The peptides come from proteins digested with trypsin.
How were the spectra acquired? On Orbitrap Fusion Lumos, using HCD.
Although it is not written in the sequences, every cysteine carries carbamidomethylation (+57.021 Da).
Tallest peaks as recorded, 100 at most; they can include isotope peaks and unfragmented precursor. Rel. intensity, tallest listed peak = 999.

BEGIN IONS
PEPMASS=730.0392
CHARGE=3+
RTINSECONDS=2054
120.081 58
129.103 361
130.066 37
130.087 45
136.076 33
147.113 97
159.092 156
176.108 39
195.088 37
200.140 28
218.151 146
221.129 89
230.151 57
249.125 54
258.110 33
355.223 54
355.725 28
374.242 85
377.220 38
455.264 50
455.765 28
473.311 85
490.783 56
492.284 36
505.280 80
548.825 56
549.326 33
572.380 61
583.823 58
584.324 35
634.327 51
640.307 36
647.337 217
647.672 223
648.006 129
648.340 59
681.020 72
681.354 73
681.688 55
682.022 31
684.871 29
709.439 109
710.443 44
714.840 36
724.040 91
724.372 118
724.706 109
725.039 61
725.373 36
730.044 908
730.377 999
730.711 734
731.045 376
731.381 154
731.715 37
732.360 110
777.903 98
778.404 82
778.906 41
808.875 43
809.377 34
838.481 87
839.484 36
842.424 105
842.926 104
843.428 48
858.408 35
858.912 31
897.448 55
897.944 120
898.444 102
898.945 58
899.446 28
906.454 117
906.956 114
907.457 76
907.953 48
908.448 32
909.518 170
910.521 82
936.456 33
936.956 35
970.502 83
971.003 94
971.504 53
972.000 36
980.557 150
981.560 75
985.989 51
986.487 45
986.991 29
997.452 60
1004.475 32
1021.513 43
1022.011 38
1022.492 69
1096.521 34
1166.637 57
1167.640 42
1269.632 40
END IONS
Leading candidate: FTKQEGETTWAAEHVVGVAK
Confidence in the match: 0.99
Not ruled out: -
Theoretical neutral mass: 2187.0960 Da
Mass error: -0.1 ppm
Bond coverage: 17 of 19
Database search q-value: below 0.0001
Fragment ions: imm(F) at 120.08; y(1)-H2O+ at 129.10; y(1)-NH3+ at 130.09; y(1)+ at 147.11; imm(W) at 159.09; y(2)-H2O+ at 200.14; y(2)+ at 218.15; a(2)+ at 221.13; internal TK at 230.15; b(2)+ at 249.13; internal QE at 258.11; y(7)++ at 355.22; y(7)++ isotope at 355.73; y(4)+ at 374.24; b(3)+ at 377.22; y(9)++ at 455.26; y(9)++ isotope at 455.77; y(5)+ at 473.31; y(10)++ at 490.78; b(4)+ at 505.28; y(6)+ at 572.38; y(11)++ at 583.82; y(11)++ isotope at 584.32; b(5)+ at 634.33; b(11)++ at 640.31; y(18)+++ at 647.34; y(18)+++ isotope at 647.67; y(18)+++ 2nd isotope at 648.01; y(18)+++ 3rd isotope at 648.34; y(19)+++ at 681.02; y(19)+++ isotope at 681.35; y(19)+++ 2nd isotope at 681.69; y(19)+++ 3rd isotope at 682.02; y(13)++ at 684.87; y(7)+ at 709.44; y(7)+ isotope at 710.44; prec-H2O+++ at 724.04; prec-H2O+++ isotope at 724.37; prec-H2O+++ 2nd isotope at 724.71; prec-H2O+++ 3rd isotope at 725.04; prec+++ at 730.04; prec+++ isotope at 730.38; prec+++ 2nd isotope at 730.71; prec+++ 3rd isotope at 731.05; y(15)++ at 777.90; y(15)++ isotope at 778.40; y(15)++ 2nd isotope at 778.91; b(14)++ at 808.88; b(14)++ isotope at 809.38; y(8)+ at 838.48; y(8)+ isotope at 839.48; y(16)++ at 842.42; y(16)++ isotope at 842.93; y(16)++ 2nd isotope at 843.43; b(15)++ at 858.41; b(15)++ isotope at 858.91; y(17)-H2O++ at 897.45; y(17)-NH3++ at 897.94; y(17)-NH3++ isotope at 898.44; y(17)-NH3++ 2nd isotope at 898.95; y(17)-NH3++ 3rd isotope at 899.45; y(17)++ at 906.45; y(17)++ isotope at 906.96; y(17)++ 2nd isotope at 907.46; y(17)++ 3rd isotope at 907.95; y(9)+ at 909.52; y(9)+ isotope at 910.52; b(17)++ at 936.46; b(17)++ isotope at 936.96; y(18)++ at 970.50; y(18)++ isotope at 971.00; y(18)++ 2nd isotope at 971.50; y(18)++ 3rd isotope at 972.00; y(10)+ at 980.56; y(10)+ isotope at 981.56; b(18)++ at 985.99; b(18)++ isotope at 986.49; b(18)++ 2nd isotope at 986.99; b(9)-H2O+ at 1004.48; b(19)++ at 1021.51; b(19)++ isotope at 1022.01; b(9)+ at 1022.49; y(11)+ at 1166.64; y(11)+ isotope at 1167.64